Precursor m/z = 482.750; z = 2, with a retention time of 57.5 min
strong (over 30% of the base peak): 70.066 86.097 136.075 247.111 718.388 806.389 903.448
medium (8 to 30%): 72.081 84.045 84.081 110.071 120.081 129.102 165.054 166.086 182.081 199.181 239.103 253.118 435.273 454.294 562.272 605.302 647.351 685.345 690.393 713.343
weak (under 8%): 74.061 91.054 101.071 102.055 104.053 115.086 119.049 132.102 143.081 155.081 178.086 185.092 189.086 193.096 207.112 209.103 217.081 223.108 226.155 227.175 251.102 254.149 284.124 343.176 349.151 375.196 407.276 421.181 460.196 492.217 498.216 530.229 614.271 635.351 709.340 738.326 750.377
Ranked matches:
* LLAHPDAPM	0.90
Calculated mass: 963.4848 Da | Intensity explained: 40% | Backbone bonds with an ion: 4 of 8 | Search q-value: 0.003 | Protein: Mortality factor 4-like protein 2 (MORF4L2, Q15014) | Protein positions: 211-219 | Neutral mass: 963.485 Da
Labelled peaks: P immonium at 70.066, L/I immonium at 86.097, M immonium at 104.053, H immonium at 110.071, a2 at 199.181, b2 at 227.175, y2 at 247.111, internal PDA at 284.124, a4 at 407.276, internal AHPD at 421.181, b4 at 435.273, y5 at 530.229, b6 at 647.351, a7 at 690.393, b7 at 718.388, y7 at 738.326

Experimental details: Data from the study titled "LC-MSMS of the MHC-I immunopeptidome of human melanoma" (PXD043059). The sample was sourced from Homo sapiens. Sample conditions: extract: MHC class I immunoprecipitated peptides. Protease: none. Instrument: orbitrap.